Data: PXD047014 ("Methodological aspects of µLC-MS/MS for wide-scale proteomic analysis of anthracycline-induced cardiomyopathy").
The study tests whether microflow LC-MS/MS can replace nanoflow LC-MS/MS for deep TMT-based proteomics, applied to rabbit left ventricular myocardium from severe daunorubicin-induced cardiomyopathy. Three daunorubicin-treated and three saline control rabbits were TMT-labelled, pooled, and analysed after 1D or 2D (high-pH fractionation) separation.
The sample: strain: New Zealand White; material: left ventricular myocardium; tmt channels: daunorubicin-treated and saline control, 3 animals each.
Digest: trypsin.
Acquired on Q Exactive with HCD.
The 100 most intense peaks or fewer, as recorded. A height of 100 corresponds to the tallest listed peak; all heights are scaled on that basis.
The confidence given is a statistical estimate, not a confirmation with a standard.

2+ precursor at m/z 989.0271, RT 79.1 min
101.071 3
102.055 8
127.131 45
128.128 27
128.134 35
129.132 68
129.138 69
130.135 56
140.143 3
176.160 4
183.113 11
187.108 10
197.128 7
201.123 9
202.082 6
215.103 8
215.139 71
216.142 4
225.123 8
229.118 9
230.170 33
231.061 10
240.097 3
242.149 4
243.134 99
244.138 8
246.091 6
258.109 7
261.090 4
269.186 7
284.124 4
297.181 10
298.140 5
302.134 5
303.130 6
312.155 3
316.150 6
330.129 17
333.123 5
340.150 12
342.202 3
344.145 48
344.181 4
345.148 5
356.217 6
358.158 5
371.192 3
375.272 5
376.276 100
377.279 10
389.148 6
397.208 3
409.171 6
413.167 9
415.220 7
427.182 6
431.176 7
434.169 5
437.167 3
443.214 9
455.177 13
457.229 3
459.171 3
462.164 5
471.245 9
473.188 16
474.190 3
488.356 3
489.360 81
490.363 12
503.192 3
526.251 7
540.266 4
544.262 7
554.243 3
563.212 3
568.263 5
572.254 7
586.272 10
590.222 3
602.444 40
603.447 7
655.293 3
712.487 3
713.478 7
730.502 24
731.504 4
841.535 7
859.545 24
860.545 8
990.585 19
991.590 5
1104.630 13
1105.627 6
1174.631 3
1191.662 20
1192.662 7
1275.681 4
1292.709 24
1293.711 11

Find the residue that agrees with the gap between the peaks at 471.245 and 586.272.
The peaks are 115.027 apart, matching aspartate (D) with residue mass 115.027.

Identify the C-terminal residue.
It is lysine (K).

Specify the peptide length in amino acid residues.
15 residues in total.

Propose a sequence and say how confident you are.
LELDDVTSNMEQIIK[TMT6plex] (confidence 0.99)

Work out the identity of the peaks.
m/z 101.071: Imm-Q
m/z 102.055: Imm-E
m/z 127.131: reporter ion
m/z 128.128: reporter ion
m/z 128.134: reporter ion
m/z 129.132: reporter ion
m/z 129.138: reporter ion
m/z 130.135: reporter ion
m/z 183.113: int. VT-H2O
m/z 187.108: int. DV-CO
m/z 201.123: int. VT
m/z 202.082: int. SN
m/z 215.103: int. DV
m/z 215.139: a2
m/z 216.142: a2+i
m/z 225.123: b2-H2O
m/z 229.118: int. LD
m/z 230.170: intact tag
m/z 231.061: int. DD
m/z 240.097: int. EQ-H2O
m/z 242.149: int. QI
m/z 243.134: b2
m/z 244.138: b2+i
m/z 246.091: int. NM
m/z 258.109: int. EQ
m/z 261.090: int. ME
m/z 298.140: int. DVT-H2O
m/z 303.130: int. TSN
m/z 316.150: int. DVT
m/z 330.129: int. DDV
m/z 333.123: int. SNM
m/z 340.150: int. ELD-H2O
m/z 344.145: int. LDD
m/z 345.148: int. LDD+i
m/z 356.217: b3
m/z 358.158: int. ELD
m/z 371.192: int. EQI
m/z 376.276: y1
m/z 377.279: y1+i
m/z 389.148: int. MEQ
m/z 431.176: int. DDVT
m/z 434.169: int. TSNM
m/z 443.214: int. LDDV
m/z 462.164: int. SNME
m/z 471.245: b4
m/z 473.188: int. ELDD
m/z 474.190: int. ELDD+i
m/z 489.360: y2
m/z 490.363: y2+i
m/z 503.192: int. NMEQ
m/z 568.263: b5-H2O
m/z 586.272: b5
m/z 602.444: y3
m/z 603.447: y3+i
m/z 712.487: y4-H2O
m/z 713.478: y4-NH3
m/z 730.502: y4
m/z 731.504: y4+i
m/z 841.535: y5-H2O
m/z 859.545: y5
m/z 860.545: y5+i
m/z 1104.630: y7
m/z 1105.627: y7+i
m/z 1174.631: y8-NH3
m/z 1191.662: y8
m/z 1192.662: y8+i
m/z 1275.681: y9-NH3
m/z 1292.709: y9
m/z 1293.711: y9+i

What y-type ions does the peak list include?
y1, y2, y3, y4, y5, y7, y8 and y9.

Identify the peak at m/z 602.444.
The ion observed at m/z 602.444 is y3. It represents the last 3 residues (IIK), charge 1+.